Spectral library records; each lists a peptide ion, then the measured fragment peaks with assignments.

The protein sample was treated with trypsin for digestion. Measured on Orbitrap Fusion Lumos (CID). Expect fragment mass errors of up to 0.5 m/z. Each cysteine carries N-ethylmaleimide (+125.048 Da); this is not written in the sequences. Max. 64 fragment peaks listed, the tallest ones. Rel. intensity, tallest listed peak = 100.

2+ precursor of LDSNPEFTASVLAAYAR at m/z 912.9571
<pre>
1664.55 Th / 11.32
1593.65 Th / 27.81
1452.65 Th / 22.97
1395.71 Th / 100.00 = y13
1370.47 Th / 25.39
1321.32 Th / 12.03
1286.51 Th / 31.98
1285.46 Th / 16.16
1268.39 Th / 37.06
1259.59 Th / 37.40
1258.45 Th / 14.69
1184.48 Th / 12.66
1169.47 Th / 40.31 = y11
1161.49 Th / 11.60 = b11
1145.41 Th / 22.39
1143.31 Th / 12.45 = b11-H2O
1139.29 Th / 17.33
1126.40 Th / 11.88
1123.62 Th / 12.02
1094.41 Th / 11.95
1093.27 Th / 11.98
1074.48 Th / 58.64
1073.42 Th / 41.89
1058.93 Th / 11.24
1022.42 Th / 84.28 = y10
1018.51 Th / 11.26
1017.34 Th / 15.01
1016.26 Th / 14.81
978.28 Th / 11.30
977.23 Th / 28.08
960.17 Th / 12.05
930.29 Th / 14.20
929.41 Th / 11.04
921.19 Th / 51.12 = y9
903.85 Th / 31.79 = precursor-H2O++
894.89 Th / 12.78
886.95 Th / 12.87
880.04 Th / 11.68
877.78 Th / 15.56
860.50 Th / 13.28
850.25 Th / 41.77 = y8
831.38 Th / 32.32
830.27 Th / 65.62
789.89 Th / 17.29
785.92 Th / 18.80
763.30 Th / 22.01 = y7
751.05 Th / 17.08
734.06 Th / 11.22
732.13 Th / 37.60
731.02 Th / 33.20
703.37 Th / 19.38
702.10 Th / 31.05
698.05 Th / 24.54
664.25 Th / 53.61 = y6
633.10 Th / 14.99
632.29 Th / 36.13
551.00 Th / 42.19 = y5
540.20 Th / 32.52
539.15 Th / 57.91
531.26 Th / 17.47
528.05 Th / 14.78
480.11 Th / 17.31 = y4
409.13 Th / 14.43 = y3
373.09 Th / 14.64
</pre>
Certainty: very high, 99%

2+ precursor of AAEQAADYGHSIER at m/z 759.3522
<pre>
1118.39 Th / 3.94 = y10
1047.49 Th / 10.24 = y9
1014.25 Th / 2.56 = b10
976.25 Th / 6.81 = y8
861.11 Th / 7.90
750.06 Th / 6.05
742.25 Th / 26.46
741.25 Th / 100.00
731.17 Th / 7.81
729.32 Th / 6.99
724.02 Th / 17.38 = y13++
723.11 Th / 12.60
715.32 Th / 10.77
714.42 Th / 4.89
698.39 Th / 4.36 = y6
697.78 Th / 7.04
688.19 Th / 6.33
687.14 Th / 2.98
680.11 Th / 3.31
679.05 Th / 5.15
660.10 Th / 4.13
656.99 Th / 2.78
644.15 Th / 12.16
641.15 Th / 2.63 = y5
631.06 Th / 6.63
630.09 Th / 3.97
623.97 Th / 2.58
615.00 Th / 5.21
613.11 Th / 19.64
611.96 Th / 4.05
603.07 Th / 2.82
602.22 Th / 3.40
596.31 Th / 4.12
595.18 Th / 10.22
585.14 Th / 4.21
568.19 Th / 5.89
559.13 Th / 2.72
547.20 Th / 7.16
546.10 Th / 3.15
544.12 Th / 13.23
542.06 Th / 3.66 = b6
524.20 Th / 2.85
515.20 Th / 2.88
513.95 Th / 3.17
504.20 Th / 5.10 = y4
499.88 Th / 8.02
484.19 Th / 2.85
482.07 Th / 2.75
479.11 Th / 2.55
471.10 Th / 6.24 = b5
467.12 Th / 3.31
457.88 Th / 3.67
457.09 Th / 3.68
456.25 Th / 2.83
437.99 Th / 2.68
430.15 Th / 2.98
429.24 Th / 2.77
413.98 Th / 4.70
399.05 Th / 4.91
398.32 Th / 2.66
368.17 Th / 3.01
339.18 Th / 2.71
311.29 Th / 2.90
272.11 Th / 3.67 = b3
</pre>
Certainty: very high, 99%

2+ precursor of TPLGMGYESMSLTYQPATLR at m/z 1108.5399
<pre>
1904.66 Th / 16.83 = y17
1847.69 Th / 8.94 = y16
1827.96 Th / 4.19
1716.69 Th / 35.77 = y15
1659.69 Th / 55.08 = y14
1641.54 Th / 25.68 = b15-H2O
1624.34 Th / 5.00
1532.41 Th / 5.44 = b14 M+1
1531.59 Th / 8.07 = b14
1513.49 Th / 17.98 = b14-H2O
1497.28 Th / 6.93
1496.55 Th / 38.92 = y13
1369.19 Th / 7.67
1368.44 Th / 10.86
1367.64 Th / 49.22 = y12
1350.60 Th / 9.77 = b13-H2O or y12-NH3
1280.46 Th / 20.86 = y11
1270.69 Th / 5.75
1267.39 Th / 19.37 = b12
1250.71 Th / 4.37 = b12-H2O M+1
1249.55 Th / 16.33 = b12-H2O
1154.48 Th / 4.46 = b11
1149.54 Th / 68.75 = y10
1136.34 Th / 4.19 = b11-H2O
1099.76 Th / 4.43
1090.42 Th / 18.49
1086.61 Th / 5.40
1080.53 Th / 8.00
1077.66 Th / 7.62
1072.40 Th / 8.78
1067.75 Th / 4.29
1067.14 Th / 13.98 = b10
1066.08 Th / 6.01
1062.49 Th / 25.85 = y9
1057.77 Th / 17.31 = y19++
1049.04 Th / 9.96
1047.88 Th / 6.70
1009.40 Th / 9.91 = y18++
989.29 Th / 4.34
969.56 Th / 4.95
952.43 Th / 4.58
949.36 Th / 65.62 = y8
936.24 Th / 7.33 = b9
918.26 Th / 4.13 = b9-H2O
899.89 Th / 5.31
863.33 Th / 4.90
849.31 Th / 17.30
848.31 Th / 52.59 = y7
840.80 Th / 4.13
831.08 Th / 10.45 = b8-H2O
757.16 Th / 4.66
747.92 Th / 5.94
745.43 Th / 5.02
702.18 Th / 11.61 = b7-H2O
685.20 Th / 45.31 = y6
668.40 Th / 9.97
667.25 Th / 8.59 = y6-H2O
558.87 Th / 4.39
557.93 Th / 5.26
557.14 Th / 100.00 = b6 or y5
540.24 Th / 6.42
539.23 Th / 6.02
500.14 Th / 7.52 = b5
481.97 Th / 4.33 = b5-H2O
</pre>
Certainty: very high, 99%